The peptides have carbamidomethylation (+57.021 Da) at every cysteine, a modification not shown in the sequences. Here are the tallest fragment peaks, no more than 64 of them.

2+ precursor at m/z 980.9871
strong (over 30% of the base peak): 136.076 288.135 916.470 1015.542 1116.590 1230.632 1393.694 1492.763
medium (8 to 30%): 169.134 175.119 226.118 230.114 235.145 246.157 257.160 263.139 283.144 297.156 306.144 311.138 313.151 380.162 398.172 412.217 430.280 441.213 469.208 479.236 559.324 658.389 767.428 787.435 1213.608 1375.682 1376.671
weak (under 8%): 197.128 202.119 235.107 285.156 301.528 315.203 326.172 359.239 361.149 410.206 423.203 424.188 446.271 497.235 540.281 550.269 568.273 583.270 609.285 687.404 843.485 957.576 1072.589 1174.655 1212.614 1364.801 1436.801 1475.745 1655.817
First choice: ASFYVYNTVEEVEALAR
Conf.: very high, 99%
Could also be: n/a
Formula: C89H133N21O29
Intensity explained: 78%
Bond coverage: 14 of 16
Residues whose order the peaks leave open: A1-F3
Matched peaks:
136.076 immonium Y
175.119 y1
235.107 SF internal
235.145 YV-CO internal
246.157 y2
263.139 YV internal
283.144 FY-CO internal
288.135 b3-H2O
306.144 b3
311.138 FY internal
359.239 y3
380.162 SFY-H2O internal
398.172 SFY internal
410.206 FYV internal
430.280 y4
441.213 a4
469.208 b4
540.281 a5
550.269 b5-H2O
559.324 y5
568.273 b5
658.389 y6
787.435 y7
916.470 y8
1015.542 y9
1116.590 y10
1212.614 y11-H2O
1213.608 y11-NH3
1230.632 y11
1375.682 y12-H2O
1376.671 y12-NH3
1393.694 y12
1475.745 y13-NH3
1492.763 y13
1655.817 y14

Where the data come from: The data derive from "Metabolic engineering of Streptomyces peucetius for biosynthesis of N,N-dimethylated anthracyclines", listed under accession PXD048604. Biological source: Streptomyces peucetius subsp. caesius. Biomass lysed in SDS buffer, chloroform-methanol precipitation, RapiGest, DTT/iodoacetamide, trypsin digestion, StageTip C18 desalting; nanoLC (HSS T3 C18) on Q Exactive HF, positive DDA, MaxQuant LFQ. Digestion enzyme: trypsin. Spectra were recorded on Q Exactive HF using HCD fragmentation.